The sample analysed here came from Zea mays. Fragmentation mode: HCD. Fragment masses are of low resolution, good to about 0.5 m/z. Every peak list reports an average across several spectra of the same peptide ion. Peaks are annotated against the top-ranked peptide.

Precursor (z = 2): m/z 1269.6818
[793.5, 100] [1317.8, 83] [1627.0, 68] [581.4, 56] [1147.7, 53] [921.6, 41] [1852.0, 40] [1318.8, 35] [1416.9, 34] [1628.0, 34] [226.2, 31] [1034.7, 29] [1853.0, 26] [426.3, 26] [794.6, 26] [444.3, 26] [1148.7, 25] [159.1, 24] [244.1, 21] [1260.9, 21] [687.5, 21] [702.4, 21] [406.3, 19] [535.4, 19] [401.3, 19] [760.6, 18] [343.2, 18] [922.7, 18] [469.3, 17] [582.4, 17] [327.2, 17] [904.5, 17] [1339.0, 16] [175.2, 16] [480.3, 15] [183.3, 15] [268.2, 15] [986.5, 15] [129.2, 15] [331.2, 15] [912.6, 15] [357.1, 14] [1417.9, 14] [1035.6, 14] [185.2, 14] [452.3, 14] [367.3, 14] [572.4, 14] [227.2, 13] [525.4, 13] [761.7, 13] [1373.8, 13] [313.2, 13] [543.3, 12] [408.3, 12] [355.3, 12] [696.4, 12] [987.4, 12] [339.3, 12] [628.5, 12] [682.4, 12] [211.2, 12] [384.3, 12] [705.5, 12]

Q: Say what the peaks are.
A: y1 (175.2), y4 (480.3), y5 (581.4), y6 (696.4), y7 (793.5), y8 (921.6), y9 (1034.7), y10 (1147.7), y12 (1317.8), y13 (1416.9), y15 (1627.0), y17 (1852.0), b3 (244.1), b4 (331.2), b5 (444.3), b6 (572.4), b7 (687.5), b9 (912.6), y8-NH3 (904.5), b3-H2O (226.2), b4-H2O (313.2), b5-H2O (426.3), b14-H2O (1373.8), y5 isotope (582.4), y7 isotope (794.6), y8 isotope (922.7), y9 isotope (1035.6), y10 isotope (1148.7), y12 isotope (1318.8), y13 isotope (1417.9), y15 isotope (1628.0), y17 isotope (1853.0)

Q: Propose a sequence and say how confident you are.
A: SGVSLQDPQPIVGILIQPDTFGTR (prob. 0.99)

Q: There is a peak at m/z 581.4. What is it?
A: m/z 581.4 is identified as y5, representing the last 5 residues (TFGTR), charge 1+.

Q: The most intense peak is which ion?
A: The ion observed at m/z 793.5 is y7. It represents the last 7 residues (PDTFGTR), charge 1+.

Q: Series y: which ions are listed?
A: y1, y4, y5, y6, y7, y8, y9, y10, y12, y13, y15 and y17.